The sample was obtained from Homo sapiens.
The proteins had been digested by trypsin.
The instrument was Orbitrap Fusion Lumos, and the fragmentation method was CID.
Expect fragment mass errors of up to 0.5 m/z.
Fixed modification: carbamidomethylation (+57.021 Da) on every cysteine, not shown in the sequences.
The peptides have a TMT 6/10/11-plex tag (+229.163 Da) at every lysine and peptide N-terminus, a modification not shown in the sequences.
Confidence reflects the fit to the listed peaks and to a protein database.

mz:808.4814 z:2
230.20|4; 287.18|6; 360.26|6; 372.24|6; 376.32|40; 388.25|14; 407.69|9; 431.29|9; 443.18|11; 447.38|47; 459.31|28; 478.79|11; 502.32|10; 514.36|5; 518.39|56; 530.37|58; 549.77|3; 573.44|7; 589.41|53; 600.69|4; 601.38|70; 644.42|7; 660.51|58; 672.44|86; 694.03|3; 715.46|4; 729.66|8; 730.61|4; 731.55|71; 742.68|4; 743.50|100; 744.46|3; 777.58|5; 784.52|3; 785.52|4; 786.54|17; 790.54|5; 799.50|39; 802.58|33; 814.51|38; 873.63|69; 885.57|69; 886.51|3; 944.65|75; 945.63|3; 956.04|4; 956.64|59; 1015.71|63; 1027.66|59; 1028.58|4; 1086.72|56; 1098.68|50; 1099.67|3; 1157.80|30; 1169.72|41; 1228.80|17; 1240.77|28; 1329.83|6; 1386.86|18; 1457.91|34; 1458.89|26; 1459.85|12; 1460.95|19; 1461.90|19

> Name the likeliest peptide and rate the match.
SAAAAAAAAAAAAAK - confident, 99%

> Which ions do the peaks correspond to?
360.26 → a(2)
376.32 → y(1)
388.25 → b(2)
431.29 → a(3)
447.38 → y(2)
459.31 → b(3)
502.32 → a(4)
518.39 → y(3)
530.37 → b(4)
573.44 → a(5)
589.41 → y(4)
601.38 → b(5)
644.42 → a(6)
660.51 → y(5)
672.44 → b(6)
715.46 → a(7)
731.55 → y(6)
743.50 → b(7)
744.46 → b(7) iso1
784.52 → y(7)-18
785.52 → y(7)-17
786.54 → a(8)
799.50 → precursor-18^2+
802.58 → y(7)
814.51 → b(8)
873.63 → y(8)
885.57 → b(9)
886.51 → b(9) iso1
944.65 → y(9)
945.63 → y(9) iso1
956.64 → b(10)
1015.71 → y(10)
1027.66 → b(11)
1028.58 → b(11) iso1
1086.72 → y(11)
1098.68 → b(12)
1099.67 → b(12) iso1
1157.80 → y(12)
1169.72 → b(13)
1228.80 → y(13)
1240.77 → b(14)

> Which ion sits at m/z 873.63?
At m/z 873.63: y(8), corresponding to the last 8 residues (AAAAAAAK), charge 1+.

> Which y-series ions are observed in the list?
y1, y2, y3, y4, y5, y6, y7, y8, y9, y10, y11, y12 and y13.

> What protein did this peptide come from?
Homeobox protein HMX3 (HMX3, A6NHT5), residues 60 to 74.